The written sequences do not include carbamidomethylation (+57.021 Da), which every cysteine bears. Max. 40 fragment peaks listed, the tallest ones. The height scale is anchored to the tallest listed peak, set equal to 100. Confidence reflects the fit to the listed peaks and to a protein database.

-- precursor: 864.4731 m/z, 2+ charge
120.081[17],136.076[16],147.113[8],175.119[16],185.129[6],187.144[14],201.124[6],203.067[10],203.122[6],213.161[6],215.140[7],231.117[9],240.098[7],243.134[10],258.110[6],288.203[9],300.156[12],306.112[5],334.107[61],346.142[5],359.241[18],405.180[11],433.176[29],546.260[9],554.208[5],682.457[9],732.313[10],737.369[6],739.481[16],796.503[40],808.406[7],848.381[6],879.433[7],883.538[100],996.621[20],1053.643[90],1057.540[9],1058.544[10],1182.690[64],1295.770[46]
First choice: SDMVLEGISGGPLLALR
How sure: 99%
Theoretical neutral mass: 1726.9288 Da
Precursor mass error: +1.7 ppm
Explained intensity: 83%
Cleavages seen: 13 of 16
Precursor neutral mass: 1726.932 Da
Stretches of unproven order: S1-D2, P12-L14
Marked peaks:
120.081[17] (?),136.076[16] (?),147.113[8] (?),175.119[16] (y1),185.129[6] (int(LA)),187.144[14] (?),201.124[6] (int(IS)),203.067[10] (b2),203.122[6] (int(MV-CO)),213.161[6] (int(VL)),215.140[7] (int(LE-CO)),231.117[9] (int(MV)),240.098[7] (?),243.134[10] (int(LE)),258.110[6] (?),288.203[9] (y2),300.156[12] (int(LEG)),306.112[5] (a3),334.107[61] (b3),346.142[5] (int(DMV)),359.241[18] (y3),405.180[11] (a4),433.176[29] (b4),546.260[9] (b5),554.208[5] (?),682.457[9] (y6),732.313[10] (?),737.369[6] (?),739.481[16] (y7),796.503[40] (y8),808.406[7] (?),848.381[6] (?),879.433[7] (?),883.538[100] (y9),996.621[20] (y10),1053.643[90] (y11),1057.540[9] (?),1058.544[10] (?),1182.690[64] (y12),1295.770[46] (y13)

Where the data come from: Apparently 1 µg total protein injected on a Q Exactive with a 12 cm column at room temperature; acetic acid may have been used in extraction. The protein sample was treated with trypsin for digestion. The technique used to fragment the peptides was HCD.